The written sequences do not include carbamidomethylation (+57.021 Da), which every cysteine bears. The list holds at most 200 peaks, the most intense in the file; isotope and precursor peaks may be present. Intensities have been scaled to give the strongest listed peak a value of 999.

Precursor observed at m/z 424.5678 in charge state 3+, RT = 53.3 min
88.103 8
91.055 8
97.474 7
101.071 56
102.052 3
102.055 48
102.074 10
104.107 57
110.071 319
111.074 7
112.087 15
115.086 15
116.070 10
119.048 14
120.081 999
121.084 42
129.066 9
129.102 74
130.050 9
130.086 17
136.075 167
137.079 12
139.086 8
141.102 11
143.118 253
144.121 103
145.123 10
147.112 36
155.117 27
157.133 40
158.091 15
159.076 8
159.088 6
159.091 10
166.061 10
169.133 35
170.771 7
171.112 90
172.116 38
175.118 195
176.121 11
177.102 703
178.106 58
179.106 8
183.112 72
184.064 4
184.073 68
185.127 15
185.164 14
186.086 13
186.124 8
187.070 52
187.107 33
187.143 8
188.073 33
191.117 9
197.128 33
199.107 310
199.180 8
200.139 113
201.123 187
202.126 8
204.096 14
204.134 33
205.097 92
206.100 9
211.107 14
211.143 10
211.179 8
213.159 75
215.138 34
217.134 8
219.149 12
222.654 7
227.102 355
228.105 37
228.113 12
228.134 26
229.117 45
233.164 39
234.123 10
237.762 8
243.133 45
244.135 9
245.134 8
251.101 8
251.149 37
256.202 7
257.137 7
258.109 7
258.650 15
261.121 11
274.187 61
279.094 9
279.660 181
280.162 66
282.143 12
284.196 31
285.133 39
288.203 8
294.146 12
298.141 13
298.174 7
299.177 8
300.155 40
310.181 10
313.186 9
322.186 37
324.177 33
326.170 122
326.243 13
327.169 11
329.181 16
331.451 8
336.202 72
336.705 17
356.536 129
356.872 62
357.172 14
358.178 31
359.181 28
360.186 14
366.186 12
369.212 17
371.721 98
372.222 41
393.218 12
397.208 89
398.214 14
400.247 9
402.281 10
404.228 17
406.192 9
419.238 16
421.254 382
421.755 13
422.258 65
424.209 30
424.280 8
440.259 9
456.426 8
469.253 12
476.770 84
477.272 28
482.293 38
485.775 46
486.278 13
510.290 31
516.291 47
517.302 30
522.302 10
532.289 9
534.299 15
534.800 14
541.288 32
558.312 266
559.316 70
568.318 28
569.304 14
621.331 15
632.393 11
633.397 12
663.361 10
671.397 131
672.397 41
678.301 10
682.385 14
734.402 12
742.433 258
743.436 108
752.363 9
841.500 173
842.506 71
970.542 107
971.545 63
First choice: GFPEVALHFVR, probability 99%
Modifications: none; Molecular formula: C61H90N16O14; Explained intensity: 75%; Bond coverage: 9 of 10; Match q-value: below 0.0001; Protein: Coatomer subunit alpha (PHATRDRAFT_21929, B7G4Z7); Measured neutral mass: 1270.682 Da; Order not shown by the fragments: G1-F2
Assigned peaks: imm(E) = 102.06; imm(H) = 110.07; imm(H) iso1 = 111.07; imm(R-17) = 112.09; imm(F) = 120.08; imm(F) iso1 = 121.08; VA-28 internal = 143.12; AL-28 internal = 157.13; y1-17 = 158.09; VA internal = 171.11; y1 = 175.12; y1 iso1 = 176.12; a2 = 177.10; a2 iso1 = 178.11; AL internal = 185.13; PE-28 internal = 199.11; EV-28 internal = 201.12; EV-28 internal iso1 = 202.13; b2 = 205.10; b2 iso1 = 206.10; EV-18 internal = 211.11; PE internal = 227.10; PE internal iso1 = 228.11; EV internal = 229.12; LH internal = 251.15; HF-28 internal = 257.14; y2 = 274.19; y4^2 = 279.66; y4^2 iso1 = 280.16; EVA-18 internal = 282.14; VAL internal = 284.20; HF internal = 285.13; EVA internal = 300.16; ALH internal = 322.19; PEV internal = 326.17; y5^2 = 336.20; y5^2 iso1 = 336.71; y9^3 = 356.54; y9^3 iso1 = 356.87; y6^2 = 371.72; y6^2 iso1 = 372.22; PEVA internal = 397.21; LHF internal = 398.21; y3-17 = 404.23; y3 = 421.25; y3 iso1 = 422.26; ALHF internal = 469.25; y8-18^2 = 476.77; y8-18^2 iso1 = 477.27; y8^2 = 485.78; y8^2 iso1 = 486.28; PEVAL internal = 510.29; y9^2 = 534.30; y9^2 iso1 = 534.80; y4-17 = 541.29; y4 = 558.31; y4 iso1 = 559.32; y5 = 671.40; y5 iso1 = 672.40; y6 = 742.43; y6 iso1 = 743.44; y7 = 841.50; y7 iso1 = 842.51; y8 = 970.54; y8 iso1 = 971.55

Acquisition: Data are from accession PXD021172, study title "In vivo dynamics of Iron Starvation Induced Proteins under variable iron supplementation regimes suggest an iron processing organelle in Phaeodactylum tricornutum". This sample is of Phaeodactylum tricornutum origin. Sample details: material: cells. Peptides were produced with trypsin as the protease. Run on Q Exactive Plus.